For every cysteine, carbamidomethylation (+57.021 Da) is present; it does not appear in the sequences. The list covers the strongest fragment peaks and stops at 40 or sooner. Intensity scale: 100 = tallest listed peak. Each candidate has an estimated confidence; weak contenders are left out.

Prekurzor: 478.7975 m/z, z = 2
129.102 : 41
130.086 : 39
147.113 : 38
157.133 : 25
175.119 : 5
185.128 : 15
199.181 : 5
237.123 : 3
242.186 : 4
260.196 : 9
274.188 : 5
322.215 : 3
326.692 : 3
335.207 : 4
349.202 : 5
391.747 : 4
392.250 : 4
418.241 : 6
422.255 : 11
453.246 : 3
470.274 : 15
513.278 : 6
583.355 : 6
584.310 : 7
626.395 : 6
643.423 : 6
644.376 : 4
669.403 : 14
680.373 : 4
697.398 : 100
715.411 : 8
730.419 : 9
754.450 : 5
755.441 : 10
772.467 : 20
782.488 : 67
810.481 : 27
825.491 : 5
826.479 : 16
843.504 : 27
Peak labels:
m/z 147.11: y1
m/z 260.20: y2
m/z 643.42: y5
m/z 322.22: y5++
m/z 772.47: y6
m/z 843.50: y7
m/z 422.26: y7++
m/z 185.13: b2
m/z 470.27: b4
m/z 583.36: b5
m/z 697.40: b6
m/z 349.20: b6++
m/z 810.48: b7
m/z 129.10: y1-H2O
m/z 130.09: y1-NH3
m/z 242.19: y2-H2O
m/z 626.40: y5-NH3
m/z 754.45: y6-H2O
m/z 755.44: y6-NH3
m/z 825.49: y7-H2O
m/z 826.48: y7-NH3
m/z 453.25: b4-NH3
m/z 680.37: b6-NH3
m/z 157.13: a2
m/z 669.40: a6
m/z 782.49: a7
m/z 513.28: int. ERLN
Call: LAERLNIK
Assignment confidence: secure, 99%
Alternatives: none
Calculated monoisotopic mass: 955.5815 Da; Share of listed intensity explained: 89%; Bonds covered: 7 of 7; Protein: DNA-directed RNA polymerase II subunit GRINL1A (POLR2M, P0CAP2); Location: 332-339; Protein's organism: Homo sapiens; Neutral mass: 955.580 Da

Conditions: organism=Homo sapiens. Digested with trypsin. Fragmentation used: HCD.